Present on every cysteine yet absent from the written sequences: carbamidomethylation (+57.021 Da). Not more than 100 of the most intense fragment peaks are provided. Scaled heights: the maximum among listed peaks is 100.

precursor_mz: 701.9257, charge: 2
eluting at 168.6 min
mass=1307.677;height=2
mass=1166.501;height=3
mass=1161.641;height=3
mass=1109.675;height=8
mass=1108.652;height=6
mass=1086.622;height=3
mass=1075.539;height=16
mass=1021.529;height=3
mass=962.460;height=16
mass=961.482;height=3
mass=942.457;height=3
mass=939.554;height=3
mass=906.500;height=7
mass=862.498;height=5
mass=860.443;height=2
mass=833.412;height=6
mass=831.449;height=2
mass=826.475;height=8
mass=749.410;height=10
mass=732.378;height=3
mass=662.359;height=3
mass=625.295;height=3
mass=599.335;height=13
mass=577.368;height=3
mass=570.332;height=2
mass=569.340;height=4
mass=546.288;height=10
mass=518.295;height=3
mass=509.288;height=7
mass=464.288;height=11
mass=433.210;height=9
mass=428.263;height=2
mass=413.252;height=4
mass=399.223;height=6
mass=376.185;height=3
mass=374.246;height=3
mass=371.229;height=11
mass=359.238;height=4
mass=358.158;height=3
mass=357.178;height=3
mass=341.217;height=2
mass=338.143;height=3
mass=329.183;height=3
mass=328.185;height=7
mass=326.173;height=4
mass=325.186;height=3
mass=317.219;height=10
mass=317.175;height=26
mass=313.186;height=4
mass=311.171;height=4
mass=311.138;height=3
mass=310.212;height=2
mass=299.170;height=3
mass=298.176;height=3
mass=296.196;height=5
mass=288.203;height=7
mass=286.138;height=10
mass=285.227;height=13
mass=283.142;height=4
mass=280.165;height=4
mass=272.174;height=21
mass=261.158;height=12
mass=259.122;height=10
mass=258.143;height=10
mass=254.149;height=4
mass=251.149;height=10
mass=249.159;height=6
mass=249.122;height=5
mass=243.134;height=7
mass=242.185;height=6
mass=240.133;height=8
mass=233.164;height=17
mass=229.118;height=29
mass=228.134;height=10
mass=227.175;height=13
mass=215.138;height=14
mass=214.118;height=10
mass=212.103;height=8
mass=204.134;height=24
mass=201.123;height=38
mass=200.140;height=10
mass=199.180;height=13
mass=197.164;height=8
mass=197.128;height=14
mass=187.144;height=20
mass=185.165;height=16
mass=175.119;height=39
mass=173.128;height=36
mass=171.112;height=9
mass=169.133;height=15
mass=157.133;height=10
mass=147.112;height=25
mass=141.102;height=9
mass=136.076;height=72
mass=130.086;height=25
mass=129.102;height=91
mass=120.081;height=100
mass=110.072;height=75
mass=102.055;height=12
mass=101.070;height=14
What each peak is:
120.08: immonium F
129.10: y1-H2O
130.09: y1-NH3
147.11: y1
204.13: y2
242.19: b2
317.22: y3
428.26: b3
464.29: y4
577.37: y5
732.38: y7-NH3
749.41: y7
826.48: b7
862.50: y8
939.55: b8
1086.62: b9
1161.64: y10
Proposed peptide: KLWILGDIFIGK
Confidence: 99%
Alternatives: none
Chemical formula: C70H111N15O15
Monoisotopic mass: 1401.8384 Da
Intensity explained: 27%
Bonds covered: 9 of 11
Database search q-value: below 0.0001
Measured neutral mass: 1401.837 Da

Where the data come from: Biological source: Schistosoma mansoni. Experimental condition: material: male head; time: adult, 45 days after mouse infection; sex: male. The digesting enzyme was trypsin.